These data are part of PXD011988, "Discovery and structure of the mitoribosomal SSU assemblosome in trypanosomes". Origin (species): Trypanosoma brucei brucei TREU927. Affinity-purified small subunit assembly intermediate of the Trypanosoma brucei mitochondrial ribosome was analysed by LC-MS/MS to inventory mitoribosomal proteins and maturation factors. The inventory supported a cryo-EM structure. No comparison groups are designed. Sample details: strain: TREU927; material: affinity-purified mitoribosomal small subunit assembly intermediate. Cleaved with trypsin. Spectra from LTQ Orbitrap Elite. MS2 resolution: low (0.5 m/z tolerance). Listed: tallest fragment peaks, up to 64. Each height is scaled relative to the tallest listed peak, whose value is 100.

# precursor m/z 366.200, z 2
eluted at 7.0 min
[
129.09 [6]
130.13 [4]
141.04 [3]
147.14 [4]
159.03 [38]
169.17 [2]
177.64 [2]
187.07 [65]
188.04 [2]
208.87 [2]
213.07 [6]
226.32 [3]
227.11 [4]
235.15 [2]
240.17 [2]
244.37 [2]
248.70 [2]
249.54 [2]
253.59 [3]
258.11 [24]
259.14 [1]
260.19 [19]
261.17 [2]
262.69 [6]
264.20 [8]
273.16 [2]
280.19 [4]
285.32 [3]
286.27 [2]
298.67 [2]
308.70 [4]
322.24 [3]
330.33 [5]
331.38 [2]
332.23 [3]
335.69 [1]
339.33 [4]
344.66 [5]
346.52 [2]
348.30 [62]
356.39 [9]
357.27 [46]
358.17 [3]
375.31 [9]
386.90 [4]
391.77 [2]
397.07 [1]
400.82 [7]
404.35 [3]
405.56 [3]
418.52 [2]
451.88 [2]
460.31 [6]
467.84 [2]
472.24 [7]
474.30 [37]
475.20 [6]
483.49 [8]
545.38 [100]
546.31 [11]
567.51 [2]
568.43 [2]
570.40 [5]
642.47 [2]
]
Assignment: DAAVDLK, probability 0.99
Formula: C31H54N8O12; Share of listed intensity explained: 55%; Protein match: Heat shock 70 kDa protein, mitochondrial, putative (Tb06.4F7.750, Q585X3); Position in protein: 346-352; Measured neutral mass: 730.385 Da
Explained peaks:
[
129.09 [6] [y1-H2O]
130.13 [4] [unknown]
141.04 [3] [unknown]
147.14 [4] [y1]
159.03 [38] [a2]
169.17 [2] [unknown]
177.64 [2] [unknown]
187.07 [65] [b2]
188.04 [2] [unknown]
208.87 [2] [unknown]
213.07 [6] [unknown]
226.32 [3] [unknown]
227.11 [4] [unknown]
235.15 [2] [unknown]
240.17 [2] [b3-H2O]
244.37 [2] [unknown]
248.70 [2] [unknown]
249.54 [2] [unknown]
253.59 [3] [unknown]
258.11 [24] [b3]
259.14 [1] [unknown]
260.19 [19] [y2]
261.17 [2] [unknown]
262.69 [6] [unknown]
264.20 [8] [unknown]
273.16 [2] [unknown]
280.19 [4] [unknown]
285.32 [3] [unknown]
286.27 [2] [unknown]
298.67 [2] [unknown]
308.70 [4] [unknown]
322.24 [3] [unknown]
330.33 [5] [unknown]
331.38 [2] [unknown]
332.23 [3] [unknown]
335.69 [1] [unknown]
339.33 [4] [unknown]
344.66 [5] [unknown]
346.52 [2] [unknown]
348.30 [62] [unknown]
356.39 [9] [unknown]
357.27 [46] [unknown]
358.17 [3] [unknown]
375.31 [9] [y3]
386.90 [4] [unknown]
391.77 [2] [unknown]
397.07 [1] [unknown]
400.82 [7] [unknown]
404.35 [3] [unknown]
405.56 [3] [unknown]
418.52 [2] [unknown]
451.88 [2] [unknown]
460.31 [6] [unknown]
467.84 [2] [unknown]
472.24 [7] [b5]
474.30 [37] [y4]
475.20 [6] [y4 isotope]
483.49 [8] [unknown]
545.38 [100] [y5]
546.31 [11] [y5 isotope]
567.51 [2] [unknown]
568.43 [2] [unknown]
570.40 [5] [unknown]
642.47 [2] [unknown]
]